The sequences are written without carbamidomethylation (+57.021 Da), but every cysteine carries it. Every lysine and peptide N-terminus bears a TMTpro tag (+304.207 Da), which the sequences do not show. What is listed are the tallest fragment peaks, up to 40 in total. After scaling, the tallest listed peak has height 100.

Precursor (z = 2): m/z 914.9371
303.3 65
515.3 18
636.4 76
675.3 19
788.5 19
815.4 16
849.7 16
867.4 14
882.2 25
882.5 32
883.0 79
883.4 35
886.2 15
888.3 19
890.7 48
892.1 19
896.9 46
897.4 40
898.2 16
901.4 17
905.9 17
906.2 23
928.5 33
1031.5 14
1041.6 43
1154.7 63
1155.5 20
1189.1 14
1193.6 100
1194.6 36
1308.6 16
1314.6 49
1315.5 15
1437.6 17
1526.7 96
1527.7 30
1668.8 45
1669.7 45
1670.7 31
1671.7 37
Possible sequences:
1. SEDYELLCPN[+0.9840]GAR (0.99)
Modified residues: deamidation on N10
Formula: C71[13C]7H122N18[15N]2O28S
Theoretical neutral mass: 1827.8634 Da
Error: -2.0 ppm
Share of listed intensity explained: 53%
Cleavages seen: 8 of 12
Organism: Homo sapiens
Explained peaks: 303.3 -> y3, 515.3 -> y5, 636.4 -> b3, 675.3 -> y6, 788.5 -> y7, 901.4 -> y8, 906.2 -> precursor-H2O^2, 928.5 -> b5, 1041.6 -> b6, 1154.7 -> b7, 1193.6 -> y10, 1194.6 -> y10+i, 1308.6 -> y11, 1314.6 -> b8, 1315.5 -> b8+i, 1437.6 -> y12, 1526.7 -> b10, 1527.7 -> b10+i

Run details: Sampled organism(s): Homo sapiens. Conditions of this sample: material: cultured cells; extract: OOPS interface (RNA-bound proteins); mixed conditions: mesothelioma patient-derived cell lines 7T, 8T, 13T and healthy primary control cells. Protein digestion was performed with trypsin. The spectra come from Orbitrap Fusion Lumos, and fragmentation was by CID. Fragment tolerance: 0.5 m/z.